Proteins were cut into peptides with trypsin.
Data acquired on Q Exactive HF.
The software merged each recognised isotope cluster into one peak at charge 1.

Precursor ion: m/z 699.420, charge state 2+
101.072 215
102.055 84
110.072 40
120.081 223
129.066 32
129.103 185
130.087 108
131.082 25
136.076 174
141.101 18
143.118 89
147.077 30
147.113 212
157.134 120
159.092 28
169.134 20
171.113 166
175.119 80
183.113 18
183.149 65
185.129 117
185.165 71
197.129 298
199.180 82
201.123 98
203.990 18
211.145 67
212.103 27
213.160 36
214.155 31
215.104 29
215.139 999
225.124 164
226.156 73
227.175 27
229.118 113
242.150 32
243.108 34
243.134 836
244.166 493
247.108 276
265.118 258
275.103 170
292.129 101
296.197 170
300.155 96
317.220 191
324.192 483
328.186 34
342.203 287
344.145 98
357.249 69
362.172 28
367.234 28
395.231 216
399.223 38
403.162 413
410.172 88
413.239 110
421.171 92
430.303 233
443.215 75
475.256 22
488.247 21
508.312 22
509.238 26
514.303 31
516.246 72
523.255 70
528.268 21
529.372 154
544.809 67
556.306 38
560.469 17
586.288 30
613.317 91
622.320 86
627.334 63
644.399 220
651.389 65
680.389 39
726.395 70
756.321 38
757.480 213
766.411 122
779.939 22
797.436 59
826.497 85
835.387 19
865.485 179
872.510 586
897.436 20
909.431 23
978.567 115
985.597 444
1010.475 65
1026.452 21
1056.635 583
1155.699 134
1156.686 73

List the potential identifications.
ELVALDIDVLGIK (prob. 99%)

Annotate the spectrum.
102.06 a1
129.10 y1-H2O
130.09 y1-NH3
143.12 VA-CO internal
147.11 y1
157.13 AL-CO internal
171.11 VA internal
185.13 AL internal
185.17 LV-CO internal
201.12 LD-CO internal
213.16 LV internal
215.10 DV internal
215.14 a2
225.12 b2-H2O
229.12 LD internal
243.13 b2
300.16 ALD internal
317.22 y3
324.19 b3-H2O
328.19 IDV internal
342.20 b3
344.15 DID internal
395.23 b4-H2O
399.22 VALD internal
413.24 b4
430.30 y4
443.22 DIDV internal
508.31 b5-H2O
529.37 y5
644.40 y6
757.48 y7
872.51 y8
985.60 y9
1056.64 y10
1155.70 y11

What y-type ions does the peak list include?
y1, y3, y4, y5, y6, y7, y8, y9, y10 and y11.

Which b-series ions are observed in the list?
b2, b3 and b4.

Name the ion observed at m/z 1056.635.
At m/z 1056.635 the ion is y10, which denotes the last 10 residues (ALDIDVLGIK), charge 1+.

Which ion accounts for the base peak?
The signal at m/z 215.139 corresponds to a2, namely the first 2 residues (EL), charge 1+, minus CO.